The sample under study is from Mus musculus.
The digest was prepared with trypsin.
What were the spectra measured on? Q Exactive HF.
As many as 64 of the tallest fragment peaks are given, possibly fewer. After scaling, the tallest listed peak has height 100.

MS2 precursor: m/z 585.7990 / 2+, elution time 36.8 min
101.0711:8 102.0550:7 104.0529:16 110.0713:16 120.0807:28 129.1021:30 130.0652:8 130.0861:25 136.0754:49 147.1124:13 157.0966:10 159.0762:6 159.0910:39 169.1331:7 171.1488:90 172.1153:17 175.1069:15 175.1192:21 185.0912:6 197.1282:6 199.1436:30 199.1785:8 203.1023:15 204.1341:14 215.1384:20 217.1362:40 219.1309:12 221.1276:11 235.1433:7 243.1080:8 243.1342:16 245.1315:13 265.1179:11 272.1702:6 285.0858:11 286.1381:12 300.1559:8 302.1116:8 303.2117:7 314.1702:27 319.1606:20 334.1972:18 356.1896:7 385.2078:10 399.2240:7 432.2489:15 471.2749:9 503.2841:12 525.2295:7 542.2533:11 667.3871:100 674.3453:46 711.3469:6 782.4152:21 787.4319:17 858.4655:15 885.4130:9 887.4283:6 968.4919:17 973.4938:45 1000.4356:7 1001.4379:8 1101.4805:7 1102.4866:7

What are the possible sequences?
* TTWDPVQAPR 99%

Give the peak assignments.
101.0711: Imm-Q; 159.0910: Imm-W; 175.1069: a2; 175.1192: y1; 185.0912: b2-H2O; 203.1023: b2; 272.1702: y2; 334.1972: y6²⁺; 667.3871: y6; 782.4152: y7; 968.4919: y8
Probably mixed in: VVDALGNAIDGK [z=2] - 147.1124: y1; 199.1436: b2; 204.1341: y2; 314.1702: b3; 319.1606: y3; 385.2078: b4; 503.2841: y5; 674.3453: y7; 787.4319: y8; 858.4655: y9; 973.4938: y10